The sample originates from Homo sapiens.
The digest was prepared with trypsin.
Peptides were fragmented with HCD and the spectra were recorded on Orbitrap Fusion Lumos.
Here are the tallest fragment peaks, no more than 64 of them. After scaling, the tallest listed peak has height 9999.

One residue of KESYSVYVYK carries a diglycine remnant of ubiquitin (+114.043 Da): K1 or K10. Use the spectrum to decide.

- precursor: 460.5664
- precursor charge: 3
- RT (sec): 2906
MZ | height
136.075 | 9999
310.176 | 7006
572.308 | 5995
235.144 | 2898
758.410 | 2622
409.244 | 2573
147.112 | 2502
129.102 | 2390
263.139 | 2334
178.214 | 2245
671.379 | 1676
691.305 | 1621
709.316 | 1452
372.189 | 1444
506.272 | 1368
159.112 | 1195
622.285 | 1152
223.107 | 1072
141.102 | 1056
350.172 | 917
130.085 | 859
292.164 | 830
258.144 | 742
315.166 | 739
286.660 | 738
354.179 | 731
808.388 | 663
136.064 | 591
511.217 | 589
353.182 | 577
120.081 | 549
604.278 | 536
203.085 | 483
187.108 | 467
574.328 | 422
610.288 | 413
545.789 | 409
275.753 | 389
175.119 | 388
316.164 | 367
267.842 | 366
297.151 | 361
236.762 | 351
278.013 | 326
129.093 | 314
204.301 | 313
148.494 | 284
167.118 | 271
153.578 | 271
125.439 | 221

The assignment to K1 agrees with y2 at 310.176, y4 at 572.308 and y6 at 758.410, while the assignment to K10 does not. The modification is placed on K1, which gives K(gg)ESYSVYVYK.

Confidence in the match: 0.99
Explained peaks: y1-H2O (129.102) | y1-NH3 (130.085) | imm. Y (136.075) | y1 (147.112) | internal SV-CO (159.112) | internal SV (187.108) | internal VY-CO (235.144) | internal VY (263.139) | y4++ (286.660) | y2-H2O (292.164) | y2 (310.176) | internal YSV (350.172) | b2-H2O (354.179) | b2 (372.189) | y3 (409.244) | y4 (572.308) | b4-H2O (604.278) | b4 (622.285) | y5 (671.379) | b5-H2O (691.305) | b5 (709.316) | y6 (758.410) | b6 (808.388)